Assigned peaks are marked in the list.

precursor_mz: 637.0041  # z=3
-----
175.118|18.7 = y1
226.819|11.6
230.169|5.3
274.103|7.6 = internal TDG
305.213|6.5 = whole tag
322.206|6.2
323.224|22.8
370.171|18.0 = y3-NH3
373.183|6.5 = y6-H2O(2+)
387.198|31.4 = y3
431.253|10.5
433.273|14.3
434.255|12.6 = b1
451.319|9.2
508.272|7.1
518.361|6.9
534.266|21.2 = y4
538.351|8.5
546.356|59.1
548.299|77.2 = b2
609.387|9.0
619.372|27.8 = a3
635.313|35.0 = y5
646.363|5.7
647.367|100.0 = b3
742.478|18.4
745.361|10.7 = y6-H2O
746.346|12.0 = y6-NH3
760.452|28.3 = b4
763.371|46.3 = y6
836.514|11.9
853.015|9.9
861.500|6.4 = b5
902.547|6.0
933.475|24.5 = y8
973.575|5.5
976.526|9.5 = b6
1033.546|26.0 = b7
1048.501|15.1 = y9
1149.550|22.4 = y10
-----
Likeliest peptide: [TMTpro]-ENVLTDGIQTFPDR
Probability correct: 99%
Next best: none
PTMs: a TMTpro tag on the N-terminus
Molecular formula: C77[13C]7H134N20[15N]2O28
Error: -0.5 ppm
Share of listed intensity explained: 71%
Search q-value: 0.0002
Residues whose order the peaks leave open: P12-D13

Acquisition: Enzymatic digestion was performed using trypsin. The experiment used Orbitrap Fusion Lumos as its mass spectrometer.